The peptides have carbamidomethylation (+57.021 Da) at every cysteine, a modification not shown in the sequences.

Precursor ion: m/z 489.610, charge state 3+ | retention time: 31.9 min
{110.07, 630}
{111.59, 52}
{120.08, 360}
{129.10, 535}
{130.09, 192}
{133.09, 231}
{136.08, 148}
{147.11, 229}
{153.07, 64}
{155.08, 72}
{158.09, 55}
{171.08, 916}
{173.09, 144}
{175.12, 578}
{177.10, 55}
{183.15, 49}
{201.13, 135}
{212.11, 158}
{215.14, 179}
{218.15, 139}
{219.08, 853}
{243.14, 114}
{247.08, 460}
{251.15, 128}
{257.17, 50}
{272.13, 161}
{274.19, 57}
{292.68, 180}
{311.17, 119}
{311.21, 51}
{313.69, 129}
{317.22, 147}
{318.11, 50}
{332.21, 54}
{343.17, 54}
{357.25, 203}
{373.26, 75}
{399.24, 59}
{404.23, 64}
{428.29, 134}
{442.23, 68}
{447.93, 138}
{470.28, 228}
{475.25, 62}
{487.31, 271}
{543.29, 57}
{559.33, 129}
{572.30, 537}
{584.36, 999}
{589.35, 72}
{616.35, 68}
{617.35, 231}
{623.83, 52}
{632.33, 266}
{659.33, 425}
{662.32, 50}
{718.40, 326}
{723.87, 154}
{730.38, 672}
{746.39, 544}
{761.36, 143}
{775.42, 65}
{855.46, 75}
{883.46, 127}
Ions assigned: 110.07 = H immonium; 147.11 = y1; 130.09 = y1-NH3; 317.22 = y3; 218.15 = y2; 201.13 = y2-NH3
Leading candidate: [Acetyl]-CKPRHSSRVVAK, highly likely, 90%
Modified residues: acetylation on the N-terminus | Elemental formula: C61H107N23O17S | Calculated mass: 1465.7936 Da | Share of listed intensity explained: 11% | Cleavages seen: 3 of 11 | Neutral mass: 1465.808 Da

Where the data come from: Sample source (organism): Homo sapiens. Fragmentation type: HCD.